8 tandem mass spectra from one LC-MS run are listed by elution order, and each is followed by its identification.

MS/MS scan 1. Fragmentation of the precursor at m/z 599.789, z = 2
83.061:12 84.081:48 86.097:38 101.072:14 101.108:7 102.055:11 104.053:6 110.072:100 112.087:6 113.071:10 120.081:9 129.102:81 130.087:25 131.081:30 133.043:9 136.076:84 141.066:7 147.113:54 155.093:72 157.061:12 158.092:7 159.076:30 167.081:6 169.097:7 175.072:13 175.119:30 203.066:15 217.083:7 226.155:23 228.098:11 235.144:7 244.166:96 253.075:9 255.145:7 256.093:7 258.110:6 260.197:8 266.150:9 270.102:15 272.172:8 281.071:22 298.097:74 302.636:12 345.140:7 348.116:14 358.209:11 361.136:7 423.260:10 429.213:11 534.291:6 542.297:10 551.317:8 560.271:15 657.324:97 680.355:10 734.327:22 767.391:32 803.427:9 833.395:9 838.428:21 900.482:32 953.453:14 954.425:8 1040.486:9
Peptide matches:
1) ASSDASEQYLK	90%
Modifications: none; Monoisotopic mass: 1197.5513 Da
Ion assignments:
83.061 12 ?
84.081 48 imm K-NH3
86.097 38 imm L/I
101.072 14 imm Q
101.108 7 imm K
102.055 11 imm E
104.053 6 ?
110.072 100 ?
112.087 6 ?
113.071 10 ?
120.081 9 ?
129.102 81 y1-H2O
130.087 25 y1-NH3
131.081 30 a2
133.043 9 ?
136.076 84 imm Y
141.066 7 b2-H2O
147.113 54 y1
155.093 72 ?
157.061 12 ?
158.092 7 ?
159.076 30 b2
167.081 6 ?
169.097 7 ?
175.072 13 ?
175.119 30 ?
203.066 15 ?
217.083 7 ?
226.155 23 ?
228.098 11 b3-H2O
235.144 7 ?
244.166 96 ?
253.075 9 ?
255.145 7 ?
256.093 7 ?
258.110 6 ?
260.197 8 y2
266.150 9 ?
270.102 15 ?
272.172 8 ?
281.071 22 ?
298.097 74 ?
302.636 12 ?
345.140 7 internal SEQ
348.116 14 ?
358.209 11 ?
361.136 7 b4
423.260 10 y3
429.213 11 ?
534.291 6 y4-NH3
542.297 10 ?
551.317 8 y4
560.271 15 ?
657.324 97 ?
680.355 10 y5
734.327 22 ?
767.391 32 y6
803.427 9 ?
833.395 9 ?
838.428 21 y7
900.482 32 ?
953.453 14 y8
954.425 8 ?
1040.486 9 y9

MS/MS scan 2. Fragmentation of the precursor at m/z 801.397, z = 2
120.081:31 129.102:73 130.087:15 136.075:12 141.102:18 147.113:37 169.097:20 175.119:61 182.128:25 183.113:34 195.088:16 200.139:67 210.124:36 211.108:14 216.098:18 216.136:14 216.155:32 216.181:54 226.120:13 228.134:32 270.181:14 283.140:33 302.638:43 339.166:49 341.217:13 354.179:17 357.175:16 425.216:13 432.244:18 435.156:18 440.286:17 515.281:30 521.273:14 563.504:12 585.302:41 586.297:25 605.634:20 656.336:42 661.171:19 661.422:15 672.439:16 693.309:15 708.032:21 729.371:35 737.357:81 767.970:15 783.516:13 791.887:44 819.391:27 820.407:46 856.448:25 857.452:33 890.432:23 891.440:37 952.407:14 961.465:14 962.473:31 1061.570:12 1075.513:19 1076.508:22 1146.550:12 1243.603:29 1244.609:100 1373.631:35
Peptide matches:
1) QVEPANAAYAPSPER with an M+2 precursor	99%
Modifications: none; Monoisotopic mass: 1598.7689 Da
Ion assignments:
120.081 31 ?
129.102 73 ?
130.087 15 ?
136.075 12 imm Y
141.102 18 ?
147.113 37 ?
169.097 20 ?
175.119 61 y1
182.128 25 ?
183.113 34 ?
195.088 16 ?
200.139 67 a2
210.124 36 b2-H2O
211.108 14 b2-NH3
216.098 18 ?
216.136 14 ?
216.155 32 ?
216.181 54 ?
226.120 13 ?
228.134 32 b2
270.181 14 ?
283.140 33 internal PAN
302.638 43 ?
339.166 49 b3-H2O
341.217 13 ?
354.179 17 internal PANA
357.175 16 b3
425.216 13 internal PANAA
432.244 18 ?
435.156 18 ?
440.286 17 ?
515.281 30 ?
521.273 14 ?
563.504 12 ?
585.302 41 y5
586.297 25 ?
605.634 20 ?
656.336 42 y6
661.171 19 ?
661.422 15 ?
672.439 16 ?
693.309 15 b7-NH3
708.032 21 ?
729.371 35 ?
737.357 81 ?
767.970 15 ?
783.516 13 ?
791.887 44 p-NH3 2+
819.391 27 y7
820.407 46 ?
856.448 25 ?
857.452 33 ?
890.432 23 y8
891.440 37 y8 isotope
952.407 14 ?
961.465 14 y9
962.473 31 y9 isotope
1061.570 12 ?
1075.513 19 y10
1076.508 22 y10 isotope
1146.550 12 y11
1243.603 29 y12
1244.609 100 y12 isotope
1373.631 35 ?

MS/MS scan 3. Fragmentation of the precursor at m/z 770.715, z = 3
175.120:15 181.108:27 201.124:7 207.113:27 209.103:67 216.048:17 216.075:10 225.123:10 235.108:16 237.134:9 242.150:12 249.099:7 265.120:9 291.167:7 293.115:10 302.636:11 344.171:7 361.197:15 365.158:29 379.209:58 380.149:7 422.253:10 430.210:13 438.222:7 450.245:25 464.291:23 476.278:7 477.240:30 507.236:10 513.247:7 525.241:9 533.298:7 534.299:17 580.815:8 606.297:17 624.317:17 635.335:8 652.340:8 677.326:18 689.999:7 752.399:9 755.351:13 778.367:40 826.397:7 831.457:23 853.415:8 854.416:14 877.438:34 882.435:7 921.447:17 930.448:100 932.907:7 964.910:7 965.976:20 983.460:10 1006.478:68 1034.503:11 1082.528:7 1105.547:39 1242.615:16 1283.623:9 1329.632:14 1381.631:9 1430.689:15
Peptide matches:
1) LQHAPGFQTSHVEVTAEGSTGR with an M+1 precursor	99%
Modifications: none; Monoisotopic mass: 2308.1196 Da
Ion assignments:
175.120 15 y1
181.108 27 internal HA-CO
201.124 7 internal VT
207.113 27 ?
209.103 67 internal HA
216.048 17 ?
216.075 10 ?
225.123 10 b2-NH3
235.108 16 ?
237.134 9 internal HV
242.150 12 b2
249.099 7 ?
265.120 9 ?
291.167 7 ?
293.115 10 ?
302.636 11 ?
344.171 7 ?
361.197 15 b3-H2O
365.158 29 ?
379.209 58 b3
380.149 7 ?
422.253 10 a4
430.210 13 y9-H2O 2+
438.222 7 ?
450.245 25 b4
464.291 23 ?
476.278 7 ?
477.240 30 y5
507.236 10 ?
513.247 7 ?
525.241 9 ?
533.298 7 ?
534.299 17 ?
580.815 8 ?
606.297 17 ?
624.317 17 ?
635.335 8 ?
652.340 8 b12 2+
677.326 18 y7
689.999 7 y20 3+
752.399 9 ?
755.351 13 ?
778.367 40 y8
826.397 7 ?
831.457 23 ?
853.415 8 y16 2+
854.416 14 ?
877.438 34 y9
882.435 7 ?
921.447 17 y18-H2O 2+
930.448 100 y18 2+
932.907 7 ?
964.910 7 ?
965.976 20 y19 2+
983.460 10 ?
1006.478 68 y10
1034.503 11 y20 2+
1082.528 7 ?
1105.547 39 y11
1242.615 16 y12
1283.623 9 ?
1329.632 14 y13
1381.631 9 ?
1430.689 15 y14

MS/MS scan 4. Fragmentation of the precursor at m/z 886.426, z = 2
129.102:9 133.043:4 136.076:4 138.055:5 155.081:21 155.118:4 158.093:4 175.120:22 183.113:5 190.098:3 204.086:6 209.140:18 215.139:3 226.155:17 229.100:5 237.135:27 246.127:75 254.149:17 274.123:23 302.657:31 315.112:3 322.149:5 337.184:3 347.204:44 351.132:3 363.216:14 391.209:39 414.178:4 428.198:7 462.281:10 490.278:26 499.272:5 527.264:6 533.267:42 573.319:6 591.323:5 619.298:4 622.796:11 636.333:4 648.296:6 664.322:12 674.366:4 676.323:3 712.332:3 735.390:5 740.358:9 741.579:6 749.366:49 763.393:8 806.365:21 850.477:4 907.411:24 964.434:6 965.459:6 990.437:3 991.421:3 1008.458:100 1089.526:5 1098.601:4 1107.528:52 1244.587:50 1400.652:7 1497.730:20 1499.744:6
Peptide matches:
1) C[Carbamidomethyl]LPGVHVTTGTDADTAR with an M+1 precursor	99%
Modifications: carbamidomethylation on C1; Monoisotopic mass: 1769.8366 Da
Ion assignments:
129.102 9 ?
133.043 4 a1
136.076 4 ?
138.055 5 ?
155.081 21 internal PG
155.118 4 ?
158.093 4 y1-NH3
175.120 22 y1
183.113 5 ?
190.098 3 ?
204.086 6 ?
209.140 18 internal VH-CO
215.139 3 ?
226.155 17 ?
229.100 5 ?
237.135 27 internal VH
246.127 75 a2
254.149 17 internal PGV
274.123 23 b2
302.657 31 ?
315.112 3 ?
322.149 5 ?
337.184 3 ?
347.204 44 y3
351.132 3 ?
363.216 14 ?
391.209 39 internal PGVH
414.178 4 ?
428.198 7 b4
462.281 10 ?
490.278 26 internal PGVHV
499.272 5 a5
527.264 6 b5
533.267 42 y5
573.319 6 ?
591.323 5 internal PGVHVT
619.298 4 ?
622.796 11 y12 2+
636.333 4 a6
648.296 6 y6
664.322 12 b6
674.366 4 ?
676.323 3 ?
712.332 3 ?
735.390 5 ?
740.358 9 y15-H2O 2+
741.579 6 ?
749.366 49 y15 2+
763.393 8 b7
806.365 21 y8
850.477 4 ?
907.411 24 y9
964.434 6 ?
965.459 6 ?
990.437 3 ?
991.421 3 ?
1008.458 100 y10
1089.526 5 y11-H2O
1098.601 4 ?
1107.528 52 y11
1244.587 50 y12
1400.652 7 ?
1497.730 20 y15
1499.744 6 ?

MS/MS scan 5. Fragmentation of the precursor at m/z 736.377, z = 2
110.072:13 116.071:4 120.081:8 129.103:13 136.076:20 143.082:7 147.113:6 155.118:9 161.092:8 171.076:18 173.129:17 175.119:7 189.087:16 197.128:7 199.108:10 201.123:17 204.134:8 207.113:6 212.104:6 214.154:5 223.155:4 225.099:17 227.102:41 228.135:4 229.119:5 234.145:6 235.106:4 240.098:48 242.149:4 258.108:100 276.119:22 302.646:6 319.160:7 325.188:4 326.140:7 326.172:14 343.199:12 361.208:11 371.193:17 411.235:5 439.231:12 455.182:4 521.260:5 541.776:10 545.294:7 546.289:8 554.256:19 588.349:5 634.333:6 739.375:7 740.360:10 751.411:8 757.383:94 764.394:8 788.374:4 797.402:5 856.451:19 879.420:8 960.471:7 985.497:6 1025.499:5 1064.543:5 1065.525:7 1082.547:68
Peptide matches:
1) TSSIPEVPNNIDGK with an M+1 precursor	99%
Modifications: none; Monoisotopic mass: 1469.7362 Da
Ion assignments:
110.072 13 ?
116.071 4 ?
120.081 8 ?
129.103 13 y1-H2O
136.076 20 ?
143.082 7 ?
147.113 6 y1
155.118 9 ?
161.092 8 a2
171.076 18 b2-H2O
173.129 17 internal SI-CO
175.119 7 ?
189.087 16 b2
197.128 7 internal VP
199.108 10 internal PE-CO
201.123 17 internal SI
204.134 8 y2
207.113 6 ?
212.104 6 internal PN
214.154 5 ?
223.155 4 ?
225.099 17 ?
227.102 41 internal PE
228.135 4 internal NI
229.119 5 internal EV
234.145 6 ?
235.106 4 ?
240.098 48 ?
242.149 4 ?
258.108 100 b3-H2O
276.119 22 b3
302.646 6 ?
319.160 7 y3
325.188 4 ?
326.140 7 ?
326.172 14 internal PEV
343.199 12 ?
361.208 11 ?
371.193 17 b4-H2O
411.235 5 ?
439.231 12 internal PNNI
455.182 4 ?
521.260 5 ?
541.776 10 y10 2+
545.294 7 ?
546.289 8 y5
554.256 19 internal PNNID
588.349 5 ?
634.333 6 ?
739.375 7 y7-H2O
740.360 10 y7-NH3
751.411 8 ?
757.383 94 y7
764.394 8 ?
788.374 4 ?
797.402 5 ?
856.451 19 y8
879.420 8 ?
960.471 7 ?
985.497 6 y9
1025.499 5 ?
1064.543 5 y10-H2O
1065.525 7 y10-NH3
1082.547 68 y10

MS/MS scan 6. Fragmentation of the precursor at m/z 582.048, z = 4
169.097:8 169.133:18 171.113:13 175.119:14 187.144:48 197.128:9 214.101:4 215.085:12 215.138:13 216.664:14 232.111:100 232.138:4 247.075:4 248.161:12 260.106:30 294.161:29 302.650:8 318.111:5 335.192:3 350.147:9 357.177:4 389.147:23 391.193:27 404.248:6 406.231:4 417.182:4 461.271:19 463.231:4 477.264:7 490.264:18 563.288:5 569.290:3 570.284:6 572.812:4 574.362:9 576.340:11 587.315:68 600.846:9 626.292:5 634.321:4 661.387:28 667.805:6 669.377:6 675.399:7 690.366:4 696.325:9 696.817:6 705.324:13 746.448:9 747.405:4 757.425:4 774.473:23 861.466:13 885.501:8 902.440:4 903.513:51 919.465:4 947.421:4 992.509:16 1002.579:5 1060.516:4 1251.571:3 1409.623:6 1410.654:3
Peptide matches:
1) TIPDHIARPDYADTGIPVSER with an M+2 precursor	90%
Modifications: none; Monoisotopic mass: 2322.1604 Da
Ion assignments:
169.097 8 ?
169.133 18 ?
171.113 13 ?
175.119 14 y1
187.144 48 a2
197.128 9 b2-H2O
214.101 4 ?
215.085 12 ?
215.138 13 b2
216.664 14 ?
232.111 100 ?
232.138 4 ?
247.075 4 ?
248.161 12 ?
260.106 30 ?
294.161 29 y5 2+
302.650 8 ?
318.111 5 ?
335.192 3 ?
350.147 9 internal PDH
357.177 4 ?
389.147 23 ?
391.193 27 y3
404.248 6 ?
406.231 4 ?
417.182 4 ?
461.271 19 ?
463.231 4 internal IPDH
477.264 7 ?
490.264 18 y4
563.288 5 ?
569.290 3 ?
570.284 6 y5-NH3
572.812 4 ?
574.362 9 ?
576.340 11 ?
587.315 68 y5
600.846 9 ?
626.292 5 ?
634.321 4 ?
661.387 28 ?
667.805 6 ?
669.377 6 ?
675.399 7 ?
690.366 4 internal PDHIAR
696.325 9 ?
696.817 6 ?
705.324 13 ?
746.448 9 ?
747.405 4 ?
757.425 4 y7
774.473 23 ?
861.466 13 ?
885.501 8 ?
902.440 4 ?
903.513 51 ?
919.465 4 ?
947.421 4 ?
992.509 16 ?
1002.579 5 ?
1060.516 4 ?
1251.571 3 ?
1409.623 6 ?
1410.654 3 ?

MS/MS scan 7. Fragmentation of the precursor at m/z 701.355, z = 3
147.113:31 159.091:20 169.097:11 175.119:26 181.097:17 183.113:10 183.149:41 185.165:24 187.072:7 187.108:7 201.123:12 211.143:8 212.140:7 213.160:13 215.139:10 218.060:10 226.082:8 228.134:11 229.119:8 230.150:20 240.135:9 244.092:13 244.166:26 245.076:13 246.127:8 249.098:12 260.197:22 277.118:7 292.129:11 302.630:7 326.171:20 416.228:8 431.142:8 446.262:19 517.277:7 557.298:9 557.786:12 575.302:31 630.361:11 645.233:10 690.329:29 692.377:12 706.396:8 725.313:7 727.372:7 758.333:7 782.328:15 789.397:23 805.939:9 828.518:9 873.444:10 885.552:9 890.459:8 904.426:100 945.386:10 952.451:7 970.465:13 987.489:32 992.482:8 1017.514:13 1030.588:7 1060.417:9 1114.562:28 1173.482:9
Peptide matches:
1) TKWTLNENPIDVDEGELK with an M+1 precursor	99%
Modifications: none; Monoisotopic mass: 2100.0375 Da
Ion assignments:
147.113 31 y1
159.091 20 imm W
169.097 11 ?
175.119 26 ?
181.097 17 ?
183.113 10 ?
183.149 41 internal PI-CO
185.165 24 ?
187.072 7 internal EG
187.108 7 ?
201.123 12 internal ID-CO
211.143 8 internal PI
212.140 7 b2-H2O
213.160 13 ?
215.139 10 internal TL
218.060 10 ?
226.082 8 internal NE-H2O
228.134 11 internal LN
229.119 8 internal ID
230.150 20 b2
240.135 9 ?
244.092 13 internal NE
244.166 26 ?
245.076 13 internal DE
246.127 8 ?
249.098 12 ?
260.197 22 y2
277.118 7 ?
292.129 11 ?
302.630 7 ?
326.171 20 internal PID
416.228 8 b3
431.142 8 internal DEGE
446.262 19 y4
517.277 7 b4
557.298 9 y5-H2O
557.786 12 y10 2+
575.302 31 y5
630.361 11 b5
645.233 10 ?
690.329 29 y6
692.377 12 ?
706.396 8 ?
725.313 7 ?
727.372 7 b6-NH3
758.333 7 ?
782.328 15 ?
789.397 23 y7
805.939 9 ?
828.518 9 ?
873.444 10 b7
885.552 9 ?
890.459 8 ?
904.426 100 y8
945.386 10 ?
952.451 7 ?
970.465 13 b8-NH3
987.489 32 b8
992.482 8 ?
1017.514 13 y9
1030.588 7 ?
1060.417 9 ?
1114.562 28 y10
1173.482 9 ?

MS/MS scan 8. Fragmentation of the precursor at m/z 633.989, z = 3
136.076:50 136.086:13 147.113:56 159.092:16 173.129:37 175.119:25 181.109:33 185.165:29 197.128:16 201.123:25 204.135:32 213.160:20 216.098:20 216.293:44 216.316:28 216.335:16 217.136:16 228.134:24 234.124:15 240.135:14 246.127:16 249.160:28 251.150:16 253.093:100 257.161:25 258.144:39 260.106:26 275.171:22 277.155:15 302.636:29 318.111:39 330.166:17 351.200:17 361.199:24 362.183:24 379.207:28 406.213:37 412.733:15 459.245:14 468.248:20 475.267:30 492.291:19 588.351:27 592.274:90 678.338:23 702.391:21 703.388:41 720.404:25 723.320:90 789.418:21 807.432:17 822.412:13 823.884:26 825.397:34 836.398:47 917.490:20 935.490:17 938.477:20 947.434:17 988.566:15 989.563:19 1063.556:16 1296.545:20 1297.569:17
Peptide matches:
1) QLHLLDSQQLMGEMQK with an M+1 precursor	99%
Modifications: none; Monoisotopic mass: 1897.9390 Da
Ion assignments:
136.076 50 ?
136.086 13 ?
147.113 56 y1
159.092 16 ?
173.129 37 ?
175.119 25 ?
181.109 33 ?
185.165 29 ?
197.128 16 ?
201.123 25 ?
204.135 32 ?
213.160 20 ?
216.098 20 internal SQ
216.293 44 ?
216.316 28 ?
216.335 16 ?
217.136 16 ?
228.134 24 ?
234.124 15 ?
240.135 14 ?
246.127 16 ?
249.160 28 ?
251.150 16 internal LH
253.093 100 ?
257.161 25 y2-H2O
258.144 39 y2-NH3
260.106 26 internal MQ
275.171 22 y2
277.155 15 ?
302.636 29 ?
318.111 39 internal MGE
330.166 17 ?
351.200 17 ?
361.199 24 b3-H2O
362.183 24 b3-NH3
379.207 28 b3
406.213 37 y3
412.733 15 ?
459.245 14 b8-H2O 2+
468.248 20 b8 2+
475.267 30 b4-NH3
492.291 19 b4
588.351 27 b5-NH3
592.274 90 y5
678.338 23 ?
702.391 21 b6-H2O
703.388 41 b6-H2O isotope
720.404 25 b6
723.320 90 y6
789.418 21 b7-H2O
807.432 17 b7
822.412 13 ?
823.884 26 ?
825.397 34 ?
836.398 47 y7
917.490 20 b8-H2O
935.490 17 b8
938.477 20 ?
947.434 17 y8-NH3
988.566 15 ?
989.563 19 ?
1063.556 16 b9
1296.545 20 ?
1297.569 17 ?

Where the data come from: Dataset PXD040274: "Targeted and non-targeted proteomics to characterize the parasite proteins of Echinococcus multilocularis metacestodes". Organism: Echinococcus multilocularis. The proteins had been digested by trypsin. The peptide ions were fragmented by HCD.